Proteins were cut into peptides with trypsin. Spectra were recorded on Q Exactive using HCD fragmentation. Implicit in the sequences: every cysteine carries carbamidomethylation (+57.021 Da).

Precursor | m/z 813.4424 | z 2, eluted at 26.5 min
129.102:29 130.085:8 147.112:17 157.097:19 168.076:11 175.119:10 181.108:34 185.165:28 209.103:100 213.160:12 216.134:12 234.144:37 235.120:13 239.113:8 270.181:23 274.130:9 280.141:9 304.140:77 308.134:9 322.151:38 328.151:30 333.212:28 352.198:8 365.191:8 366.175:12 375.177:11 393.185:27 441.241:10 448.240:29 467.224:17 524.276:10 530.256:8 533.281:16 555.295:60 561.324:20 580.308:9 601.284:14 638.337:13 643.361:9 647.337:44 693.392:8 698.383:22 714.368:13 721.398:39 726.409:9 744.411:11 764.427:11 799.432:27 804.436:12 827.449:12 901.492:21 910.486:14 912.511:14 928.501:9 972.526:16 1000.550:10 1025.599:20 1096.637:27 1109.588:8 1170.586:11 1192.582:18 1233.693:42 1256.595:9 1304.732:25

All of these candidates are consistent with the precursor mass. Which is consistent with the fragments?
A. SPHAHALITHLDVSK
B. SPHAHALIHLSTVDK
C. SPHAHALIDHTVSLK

A. Count of matched b and y ions: 21 for A, 14 for B and 14 for C.

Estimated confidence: 99%
What each peak is:
y1-H2O 129.102
y1-NH3 130.085
y1 147.112
a2 157.097
internal-HA-CO 181.108
internal-HA 209.103
y2-H2O 216.134
y2 234.144
internal-PH 235.120
internal-TH 239.113
internal-AHA 280.141
b3-H2O 304.140
b3 322.151
y3 333.212
internal-ITH 352.198
a4 365.191
internal-HLD 366.175
b4-H2O 375.177
b4 393.185
y4 448.240
internal-THLD 467.224
b10-H2O^2+ 524.276
b10^2+ 533.281
y5 561.324
b6 601.284
b12-H2O^2+ 638.337
b12^2+ 647.337
y6 698.383
b7 714.368
y13^2+ 721.398
y7 799.432
parent-H2O^2+ 804.436
b8 827.449
b9-H2O 910.486
y8 912.511
b9 928.501
y9 1025.599
y10 1096.637
y11 1233.693
y12 1304.732